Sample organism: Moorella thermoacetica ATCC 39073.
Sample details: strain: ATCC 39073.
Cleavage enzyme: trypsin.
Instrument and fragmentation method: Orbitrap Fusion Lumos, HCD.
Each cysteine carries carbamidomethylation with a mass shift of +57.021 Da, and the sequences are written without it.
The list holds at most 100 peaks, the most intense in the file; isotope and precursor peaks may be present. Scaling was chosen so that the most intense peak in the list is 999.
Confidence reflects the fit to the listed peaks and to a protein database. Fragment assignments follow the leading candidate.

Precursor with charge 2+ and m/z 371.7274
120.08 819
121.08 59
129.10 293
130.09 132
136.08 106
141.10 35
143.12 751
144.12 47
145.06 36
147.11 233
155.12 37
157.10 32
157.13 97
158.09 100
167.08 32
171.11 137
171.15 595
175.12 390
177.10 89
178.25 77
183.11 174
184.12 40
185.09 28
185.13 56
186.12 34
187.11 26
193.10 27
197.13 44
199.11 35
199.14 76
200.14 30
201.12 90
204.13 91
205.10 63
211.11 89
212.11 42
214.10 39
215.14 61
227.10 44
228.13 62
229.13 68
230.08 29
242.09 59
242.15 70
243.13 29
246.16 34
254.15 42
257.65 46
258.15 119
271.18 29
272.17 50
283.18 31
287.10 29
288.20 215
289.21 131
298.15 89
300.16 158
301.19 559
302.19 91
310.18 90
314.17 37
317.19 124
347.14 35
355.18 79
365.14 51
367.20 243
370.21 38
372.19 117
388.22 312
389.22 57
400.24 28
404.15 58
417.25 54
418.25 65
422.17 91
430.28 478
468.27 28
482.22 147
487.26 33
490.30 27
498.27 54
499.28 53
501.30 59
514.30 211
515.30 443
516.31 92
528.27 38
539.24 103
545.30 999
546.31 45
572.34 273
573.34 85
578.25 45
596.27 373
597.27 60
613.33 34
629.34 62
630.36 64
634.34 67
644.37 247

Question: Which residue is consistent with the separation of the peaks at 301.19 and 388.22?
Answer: A residue mass of 87.03, that of serine (S), matches the observed gap of 87.03.

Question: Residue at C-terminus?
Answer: Lysine [K].

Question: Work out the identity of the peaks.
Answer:
y1-H2O: 129.10
y1-NH3: 130.09
a2: 143.12
a2 M+1: 144.12
y1: 147.11
b2: 171.11
y2-H2O: 186.12
y2-NH3: 187.11
y2: 204.13
b3: 242.15
y3-H2O: 283.18
y3: 301.19
y3 M+1: 302.19
y4-H2O: 370.21
y4: 388.22
y4 M+1: 389.22
y5: 501.30
y6: 572.34
y6 M+1: 573.34

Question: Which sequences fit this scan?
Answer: GIAISPGK
Match probability: 0.99
Apparently also in the isolation window: VVDIAAR (2+, m/z 372.23): y1 175.12, b2 199.14, y2 246.16, b3 314.17, y3 317.19, y4 430.28, y5 545.30, y6 644.37